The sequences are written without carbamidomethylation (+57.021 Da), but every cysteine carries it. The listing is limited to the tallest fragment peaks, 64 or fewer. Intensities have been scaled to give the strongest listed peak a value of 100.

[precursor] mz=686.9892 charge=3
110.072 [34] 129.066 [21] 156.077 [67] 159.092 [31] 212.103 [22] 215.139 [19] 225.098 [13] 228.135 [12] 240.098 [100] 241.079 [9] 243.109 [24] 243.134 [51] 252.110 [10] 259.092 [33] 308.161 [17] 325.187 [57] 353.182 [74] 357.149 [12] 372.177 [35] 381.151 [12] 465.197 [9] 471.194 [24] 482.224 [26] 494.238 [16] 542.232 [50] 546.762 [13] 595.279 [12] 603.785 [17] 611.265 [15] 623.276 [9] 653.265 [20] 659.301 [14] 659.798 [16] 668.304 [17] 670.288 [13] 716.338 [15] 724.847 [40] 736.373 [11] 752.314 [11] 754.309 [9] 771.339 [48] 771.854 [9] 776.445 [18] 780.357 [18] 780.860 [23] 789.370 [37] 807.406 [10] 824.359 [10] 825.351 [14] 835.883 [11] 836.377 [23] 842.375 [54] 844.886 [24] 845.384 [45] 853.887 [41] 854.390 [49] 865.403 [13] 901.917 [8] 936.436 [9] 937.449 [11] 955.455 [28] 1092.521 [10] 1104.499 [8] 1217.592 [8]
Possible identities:
1. [-17.0265]-QQIEELENHLATQANNSH (prob. 0.99)
Mods: cyclisation to pyroglutamate on the N-terminus; Elemental formula: C85H131N27O33; Calculated monoisotopic mass: 2057.9403 Da; Precursor error: +2.7 ppm; Share of listed intensity explained: 85%; Taxon: Homo sapiens; Order not shown by the fragments: Q1-Q2
What each peak is:
110.072,immonium H
156.077,y1
212.103,a2
215.139,internal IE-CO
225.098,y2-H2O
240.098,b2
243.109,y2
243.134,internal IE
252.110,internal NH
259.092,internal EE
325.187,a3
353.182,b3
357.149,y3
372.177,internal IEE
381.151,internal ENH
465.197,b4-NH3
471.194,y4
482.224,b4
494.238,internal LENH
542.232,y5
546.762,y10²⁺
603.785,y11²⁺
611.265,b5
653.265,y6-NH3
659.301,y12-H2O²⁺
659.798,y12-NH3²⁺
668.304,y12²⁺
670.288,y6
716.338,y13-NH3²⁺
724.847,y13²⁺
754.309,y7-NH3
771.339,y7
780.357,y14-H2O²⁺
780.860,y14-NH3²⁺
789.370,y14²⁺
824.359,y8-H2O
825.351,y8-NH3
842.375,y8
844.886,y15-H2O²⁺
845.384,y15-NH3²⁺
853.887,y15²⁺
854.390,y15²⁺+i
901.917,y16-NH3²⁺
937.449,y9-H2O
955.455,y9
1092.521,y10
1104.499,b9

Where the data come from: The sample under study is from Homo sapiens. The technique used to fragment the peptides was HCD.